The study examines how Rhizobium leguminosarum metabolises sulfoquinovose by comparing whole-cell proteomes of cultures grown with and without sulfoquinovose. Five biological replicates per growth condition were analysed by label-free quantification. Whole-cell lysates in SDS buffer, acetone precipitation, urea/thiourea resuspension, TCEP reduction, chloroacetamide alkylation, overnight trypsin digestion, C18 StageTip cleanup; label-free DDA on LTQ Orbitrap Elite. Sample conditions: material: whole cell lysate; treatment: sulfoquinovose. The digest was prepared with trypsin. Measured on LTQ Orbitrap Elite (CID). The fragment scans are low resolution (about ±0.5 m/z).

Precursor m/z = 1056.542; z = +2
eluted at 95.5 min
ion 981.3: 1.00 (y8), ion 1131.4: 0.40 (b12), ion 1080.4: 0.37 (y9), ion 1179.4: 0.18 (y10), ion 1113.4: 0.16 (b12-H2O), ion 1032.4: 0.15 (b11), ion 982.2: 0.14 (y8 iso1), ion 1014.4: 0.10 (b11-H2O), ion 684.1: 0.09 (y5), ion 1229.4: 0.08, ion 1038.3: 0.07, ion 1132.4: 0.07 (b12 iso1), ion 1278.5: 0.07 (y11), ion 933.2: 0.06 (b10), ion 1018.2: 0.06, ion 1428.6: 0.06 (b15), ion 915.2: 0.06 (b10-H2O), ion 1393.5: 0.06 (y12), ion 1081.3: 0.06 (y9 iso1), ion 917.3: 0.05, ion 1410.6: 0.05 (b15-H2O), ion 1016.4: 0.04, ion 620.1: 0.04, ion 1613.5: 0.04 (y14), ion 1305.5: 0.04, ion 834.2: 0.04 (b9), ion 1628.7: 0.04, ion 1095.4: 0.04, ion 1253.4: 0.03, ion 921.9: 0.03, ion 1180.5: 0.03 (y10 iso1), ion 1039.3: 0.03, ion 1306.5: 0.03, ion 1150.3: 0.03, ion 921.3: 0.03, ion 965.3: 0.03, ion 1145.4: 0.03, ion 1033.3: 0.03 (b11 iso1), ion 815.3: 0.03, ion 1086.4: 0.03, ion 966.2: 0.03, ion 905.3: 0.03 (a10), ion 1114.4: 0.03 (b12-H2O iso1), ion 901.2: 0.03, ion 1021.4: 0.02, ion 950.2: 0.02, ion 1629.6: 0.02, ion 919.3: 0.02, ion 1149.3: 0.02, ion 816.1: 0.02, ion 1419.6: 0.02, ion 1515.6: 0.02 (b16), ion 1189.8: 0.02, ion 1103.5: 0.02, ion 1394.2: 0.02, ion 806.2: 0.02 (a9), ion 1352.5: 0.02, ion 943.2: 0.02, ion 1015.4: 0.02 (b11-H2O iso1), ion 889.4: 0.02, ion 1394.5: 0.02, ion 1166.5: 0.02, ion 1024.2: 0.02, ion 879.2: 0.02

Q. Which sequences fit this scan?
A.
1) LLAGGSGYDVVVPTVSFM(+15.99)QR (confidence 99%)

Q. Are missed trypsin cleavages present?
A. Zero.

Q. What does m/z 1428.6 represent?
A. For m/z 1428.6, the assignment is b15: the first 15 residues (LLAGGSGYDVVVPTV), charge 1+.

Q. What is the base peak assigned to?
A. The peak at m/z 981.3 is assigned to y8, which represents the last 8 residues (PTVSFMQR), charge 1+.